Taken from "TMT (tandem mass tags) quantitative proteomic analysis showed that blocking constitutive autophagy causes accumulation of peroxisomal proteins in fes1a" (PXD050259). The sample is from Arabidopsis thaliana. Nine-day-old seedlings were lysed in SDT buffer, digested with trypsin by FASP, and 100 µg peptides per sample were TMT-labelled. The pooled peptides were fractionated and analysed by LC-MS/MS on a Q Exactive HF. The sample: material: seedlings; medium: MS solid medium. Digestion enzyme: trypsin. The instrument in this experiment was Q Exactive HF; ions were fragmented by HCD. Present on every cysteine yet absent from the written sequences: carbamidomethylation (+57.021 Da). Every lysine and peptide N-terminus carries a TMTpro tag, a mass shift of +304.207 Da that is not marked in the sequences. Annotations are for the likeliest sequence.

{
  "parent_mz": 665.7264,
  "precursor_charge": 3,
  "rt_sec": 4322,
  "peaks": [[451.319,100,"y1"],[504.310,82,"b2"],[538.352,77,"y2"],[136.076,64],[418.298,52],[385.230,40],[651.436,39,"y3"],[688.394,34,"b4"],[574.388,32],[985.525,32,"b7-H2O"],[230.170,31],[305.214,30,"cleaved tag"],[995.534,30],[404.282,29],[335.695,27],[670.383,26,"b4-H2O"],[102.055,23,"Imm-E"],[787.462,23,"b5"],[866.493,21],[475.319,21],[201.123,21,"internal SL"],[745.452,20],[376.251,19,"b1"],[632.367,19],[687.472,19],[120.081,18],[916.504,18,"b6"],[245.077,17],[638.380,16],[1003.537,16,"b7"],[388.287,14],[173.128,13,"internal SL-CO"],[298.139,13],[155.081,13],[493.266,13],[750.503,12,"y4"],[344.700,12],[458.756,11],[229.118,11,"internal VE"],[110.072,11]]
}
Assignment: AQPSVESLEVLSK
How sure: 99%
Alternative assignments: nothing close
Molecular formula: C76[13C]14H153N17[15N]4O28
Calculated mass: 1994.1545 Da
Mass error: +1.4 ppm
Share of listed intensity explained: 52%
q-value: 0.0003
Observed mass: 1994.157 Da
Order taken from the database: P3-S4, L8-E9